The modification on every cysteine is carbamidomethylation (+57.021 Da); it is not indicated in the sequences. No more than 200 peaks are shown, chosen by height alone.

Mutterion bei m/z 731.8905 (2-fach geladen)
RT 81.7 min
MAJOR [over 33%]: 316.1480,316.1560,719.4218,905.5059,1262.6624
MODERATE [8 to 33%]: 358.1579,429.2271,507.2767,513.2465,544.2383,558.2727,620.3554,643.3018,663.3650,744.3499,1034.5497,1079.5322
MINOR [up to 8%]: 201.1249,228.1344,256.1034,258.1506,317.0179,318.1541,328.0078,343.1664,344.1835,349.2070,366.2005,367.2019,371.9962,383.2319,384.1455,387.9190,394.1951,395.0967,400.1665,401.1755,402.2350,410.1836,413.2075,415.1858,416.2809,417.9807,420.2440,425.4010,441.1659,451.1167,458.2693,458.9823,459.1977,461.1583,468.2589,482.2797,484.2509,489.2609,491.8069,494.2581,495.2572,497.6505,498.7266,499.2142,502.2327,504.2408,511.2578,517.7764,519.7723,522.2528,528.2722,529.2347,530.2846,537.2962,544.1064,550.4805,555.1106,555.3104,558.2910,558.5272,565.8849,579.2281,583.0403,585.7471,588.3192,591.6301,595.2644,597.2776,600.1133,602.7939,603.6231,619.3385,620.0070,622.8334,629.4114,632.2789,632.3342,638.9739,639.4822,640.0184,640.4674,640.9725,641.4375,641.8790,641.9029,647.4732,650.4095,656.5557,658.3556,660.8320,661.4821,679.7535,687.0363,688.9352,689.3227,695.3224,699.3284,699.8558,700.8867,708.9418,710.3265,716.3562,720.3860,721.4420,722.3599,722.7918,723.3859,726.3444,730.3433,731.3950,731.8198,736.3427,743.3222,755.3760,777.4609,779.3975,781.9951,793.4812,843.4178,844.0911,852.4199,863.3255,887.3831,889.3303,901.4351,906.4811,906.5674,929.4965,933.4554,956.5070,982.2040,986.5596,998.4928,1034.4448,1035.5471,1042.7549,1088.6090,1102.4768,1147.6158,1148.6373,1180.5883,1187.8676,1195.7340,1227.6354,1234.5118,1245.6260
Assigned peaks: 349.2070 y3 +TTK; 420.2440 y4 +A; 507.2767 y5 +S; 620.3554 y6 +I; 719.4218 y7 +V; 905.5059 y8 +W; 1034.5497 y9 +E; 517.7764 y9²⁺; 1147.6158 y10 +L; 1262.6624 y11 +D; 201.1249 b2 +TV; 316.1480 b3 +D; 429.2271 b4 +L; 558.2727 b5 +E; 744.3499 b6 +W; 843.4178 b7 +V; 956.5070 b8 +I; 402.2350 y4-H2O; 489.2609 y5-H2O; 1245.6260 y11-NH3; 622.8334 y11-H2O²⁺; 726.3444 b6-H2O; 716.3562 a6; 723.3859 precursor-NH3²⁺; 358.1579 int. DLE; 544.2383 int. DLEW; 1035.5471 y9 13C
Best candidate: TVDLEWVISATTK (99%)
Mods: none; Elemental formula: C66H107N15O22; Precursor error: -3.5 ppm; Bond coverage: 9 of 12; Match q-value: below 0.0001; Neutral mass: 1461.766 Da; Residues whose order the peaks leave open: T1-V2, T11-K13

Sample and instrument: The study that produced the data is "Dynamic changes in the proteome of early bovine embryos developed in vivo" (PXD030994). Species of origin: Bos taurus. Proteolysis was carried out with trypsin. Note that the instrument was timsTOF Pro.